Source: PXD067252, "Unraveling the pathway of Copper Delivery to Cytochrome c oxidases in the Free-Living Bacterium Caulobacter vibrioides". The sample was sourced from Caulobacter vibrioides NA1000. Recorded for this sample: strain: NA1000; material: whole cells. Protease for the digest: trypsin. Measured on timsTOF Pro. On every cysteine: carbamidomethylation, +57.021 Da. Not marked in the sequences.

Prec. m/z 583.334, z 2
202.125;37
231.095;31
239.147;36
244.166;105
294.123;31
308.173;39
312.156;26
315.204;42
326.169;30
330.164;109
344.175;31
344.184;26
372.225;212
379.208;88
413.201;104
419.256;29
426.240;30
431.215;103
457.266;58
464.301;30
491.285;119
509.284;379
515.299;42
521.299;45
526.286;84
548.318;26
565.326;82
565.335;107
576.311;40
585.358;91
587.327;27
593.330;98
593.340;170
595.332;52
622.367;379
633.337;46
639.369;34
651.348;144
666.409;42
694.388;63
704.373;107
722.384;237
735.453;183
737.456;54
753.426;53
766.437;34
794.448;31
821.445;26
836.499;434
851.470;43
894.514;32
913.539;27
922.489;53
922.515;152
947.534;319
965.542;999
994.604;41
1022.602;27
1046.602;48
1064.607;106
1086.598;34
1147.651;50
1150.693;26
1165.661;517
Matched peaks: 965.542 -> y9; 1165.661 -> precursor; 836.499 -> y8; 622.367 -> y6; 509.284 -> y5; 947.534 -> y9-H2O; 372.225 -> y4; 735.453 -> y7; 330.164 -> b3; 1064.607 -> y10; 244.166 -> y2; 413.201 -> b4-H2O; 431.215 -> b4; 379.208 -> int LHGA; 526.286 -> b5-H2O; 457.266 -> int ETLL; 922.489 -> b9; 1046.602 -> y10-H2O; 851.470 -> b8; 315.204 -> y3; 308.173 -> int LHG; 639.369 -> b6-H2O; 794.448 -> b7; 426.240 -> b8(2+); 312.156 -> b3-H2O; 344.184 -> int ETL
Best match: TVETLLHGAPK (prob. 50%); or TVETILHGAPK (prob. 50%)
The I/L forms fit the peaks equally well.
Neutral mass: 1164.653 Da